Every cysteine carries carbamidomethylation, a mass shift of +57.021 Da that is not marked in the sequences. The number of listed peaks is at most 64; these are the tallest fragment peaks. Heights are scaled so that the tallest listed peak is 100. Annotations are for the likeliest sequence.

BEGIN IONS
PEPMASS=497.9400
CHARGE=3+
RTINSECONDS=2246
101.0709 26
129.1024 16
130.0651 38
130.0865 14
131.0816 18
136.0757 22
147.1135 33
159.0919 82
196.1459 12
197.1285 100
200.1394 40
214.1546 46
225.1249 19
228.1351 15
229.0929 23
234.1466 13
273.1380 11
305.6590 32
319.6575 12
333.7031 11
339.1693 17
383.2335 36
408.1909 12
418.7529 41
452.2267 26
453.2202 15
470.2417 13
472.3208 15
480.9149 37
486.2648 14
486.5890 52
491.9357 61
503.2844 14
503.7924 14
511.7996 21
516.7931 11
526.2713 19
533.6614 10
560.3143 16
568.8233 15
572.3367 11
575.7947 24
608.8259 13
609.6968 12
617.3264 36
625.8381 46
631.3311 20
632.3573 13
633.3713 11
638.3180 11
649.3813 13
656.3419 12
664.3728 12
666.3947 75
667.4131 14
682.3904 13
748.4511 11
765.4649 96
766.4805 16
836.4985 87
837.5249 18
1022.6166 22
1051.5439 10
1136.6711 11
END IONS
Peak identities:
147.1135  y1+
234.1466  y2+
666.3947  y5+
333.7031  y5++
765.4649  y6+
383.2335  y6++
836.4985  y7+
418.7529  y7++
511.7996  y8++
568.8233  y9++
625.8381  y10++
682.3904  y11++
470.2417  b4+
129.1024  y1-H2O+
130.0865  y1-NH3+
503.2844  y8-NH3++
617.3264  y10-NH3++
225.1249  b2-NH3+
339.1693  b3-NH3+
452.2267  b4-H2O+
101.0709  a1+
214.1546  a2+
491.9357  prec-H2O+++
200.1394  int(LN-CO)
228.1351  int(LN)
229.0929  int(NN)
136.0757  imm(Y)
159.0919  imm(W)
Match: QLNNWAVYRLSK
Match probability: 0.99
Elemental formula: C68H106N20O18; Calculated monoisotopic mass: 1490.7994 Da; Organism: Homo sapiens; Residues whose order the peaks leave open: Y8-L10

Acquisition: Organism of origin: Homo sapiens. The digesting enzyme was trypsin. Note that fragmentation was by HCD.